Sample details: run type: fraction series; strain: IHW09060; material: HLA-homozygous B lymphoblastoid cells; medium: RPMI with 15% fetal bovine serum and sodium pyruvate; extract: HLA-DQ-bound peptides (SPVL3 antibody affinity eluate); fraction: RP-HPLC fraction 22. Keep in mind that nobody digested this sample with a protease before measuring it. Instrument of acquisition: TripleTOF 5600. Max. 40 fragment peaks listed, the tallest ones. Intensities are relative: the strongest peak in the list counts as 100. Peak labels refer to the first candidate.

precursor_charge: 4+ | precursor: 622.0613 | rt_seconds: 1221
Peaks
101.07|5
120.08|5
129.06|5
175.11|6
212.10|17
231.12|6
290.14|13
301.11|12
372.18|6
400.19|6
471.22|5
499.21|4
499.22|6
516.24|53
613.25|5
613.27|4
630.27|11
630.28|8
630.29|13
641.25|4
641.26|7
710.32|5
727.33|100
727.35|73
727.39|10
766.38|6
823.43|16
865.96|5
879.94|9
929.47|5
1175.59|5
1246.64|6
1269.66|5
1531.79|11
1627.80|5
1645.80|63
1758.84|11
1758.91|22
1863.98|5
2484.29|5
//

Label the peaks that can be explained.
175.11,y1 +R
290.14,y2 +D
516.24,y4 +PE
630.28,y5 +N
727.33,y6 +P
129.06,b2 +GA
301.11,b4 +GD
400.19,b5 +V
471.22,b6 +A
1269.66,b13
1531.79,b15 +FD
766.38,b15++
1645.80,b16 +N
823.43,b16++
1758.91,b17 +L
879.94,b17++
499.22,y4-NH3
613.25,y5-NH3
710.32,y6-NH3
1627.80,b16-H2O
101.07,a2
372.18,a5
212.10,int. PN
120.08,Imm-F

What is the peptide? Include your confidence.
GAGDVAFVKHSTVFDNLPNPEDR
Chance of being right: 99%

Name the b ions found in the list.
b2, b4, b5, b6, b13, b15, b16 and b17.